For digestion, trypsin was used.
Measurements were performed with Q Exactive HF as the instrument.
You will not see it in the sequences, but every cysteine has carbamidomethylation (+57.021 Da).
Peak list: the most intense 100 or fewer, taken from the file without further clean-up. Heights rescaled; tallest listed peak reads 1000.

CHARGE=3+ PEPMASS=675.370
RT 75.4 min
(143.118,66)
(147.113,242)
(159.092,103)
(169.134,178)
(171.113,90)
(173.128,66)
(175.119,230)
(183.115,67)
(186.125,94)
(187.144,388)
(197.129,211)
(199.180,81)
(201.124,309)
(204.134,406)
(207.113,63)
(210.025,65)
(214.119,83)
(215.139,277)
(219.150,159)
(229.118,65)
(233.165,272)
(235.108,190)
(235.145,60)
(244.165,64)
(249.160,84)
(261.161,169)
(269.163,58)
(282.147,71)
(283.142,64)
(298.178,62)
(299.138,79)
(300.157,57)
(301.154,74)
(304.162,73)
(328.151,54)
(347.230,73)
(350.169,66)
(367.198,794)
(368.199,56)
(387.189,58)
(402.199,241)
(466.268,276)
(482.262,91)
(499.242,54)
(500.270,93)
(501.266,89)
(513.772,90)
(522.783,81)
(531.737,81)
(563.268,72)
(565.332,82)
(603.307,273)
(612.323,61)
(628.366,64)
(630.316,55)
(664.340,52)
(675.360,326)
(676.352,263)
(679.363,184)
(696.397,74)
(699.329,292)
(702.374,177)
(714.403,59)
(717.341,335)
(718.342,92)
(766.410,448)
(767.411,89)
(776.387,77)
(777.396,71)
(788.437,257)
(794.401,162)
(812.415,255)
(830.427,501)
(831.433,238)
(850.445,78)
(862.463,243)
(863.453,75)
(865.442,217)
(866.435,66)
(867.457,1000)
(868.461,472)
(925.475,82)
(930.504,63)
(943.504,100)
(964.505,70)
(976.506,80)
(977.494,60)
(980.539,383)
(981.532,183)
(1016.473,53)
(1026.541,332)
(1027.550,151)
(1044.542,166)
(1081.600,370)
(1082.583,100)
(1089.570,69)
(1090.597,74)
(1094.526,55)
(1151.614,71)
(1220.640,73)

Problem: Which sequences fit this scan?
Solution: DSKPTTSILTITSNVVYGK
ID confidence: secure

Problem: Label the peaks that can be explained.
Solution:
m/z 147.113: y1
m/z 204.134: y2
m/z 367.198: y3
m/z 466.268: y4
m/z 565.332: y5
m/z 766.410: y7
m/z 867.457: y8
m/z 980.539: y9
m/z 1081.600: y10
m/z 630.316: b6
m/z 717.341: b7
m/z 830.427: b8
m/z 943.504: b9
m/z 522.783: b10^2
m/z 186.125: y2-H2O
m/z 350.169: y3-NH3
m/z 482.262: y9-NH3^2
m/z 699.329: b7-H2O
m/z 812.415: b8-H2O
m/z 1026.541: b10-H2O
m/z 513.772: b10-H2O^2
m/z 930.504: b18-H2O^2
m/z 173.128: int SI-CO
m/z 183.115: int SI-H2O
m/z 187.144: int LT-CO
m/z 197.129: int LT-H2O
m/z 201.124: int SI
m/z 214.119: int NV
m/z 215.139: int LT
m/z 282.147: int PTT-H2O
m/z 300.157: int PTT
m/z 387.189: int PTTS
m/z 402.199: int TSNV
m/z 500.270: int PTTSI
m/z 368.199: y3 M+1
m/z 718.342: b7 M+1
m/z 767.411: y7 M+1
m/z 831.433: b8 M+1
m/z 868.461: y8 M+1
m/z 1027.550: b10-H2O M+1

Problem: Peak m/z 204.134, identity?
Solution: Ion y2 is the peak at m/z 204.134: the last 2 residues (GK), charge 1+.

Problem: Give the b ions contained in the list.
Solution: b6, b7, b8, b9 and b10.

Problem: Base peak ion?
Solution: The identity of the m/z 867.457 peak is y8: the last 8 residues (TSNVVYGK), charge 1+.

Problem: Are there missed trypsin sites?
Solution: Missed cleavages: none.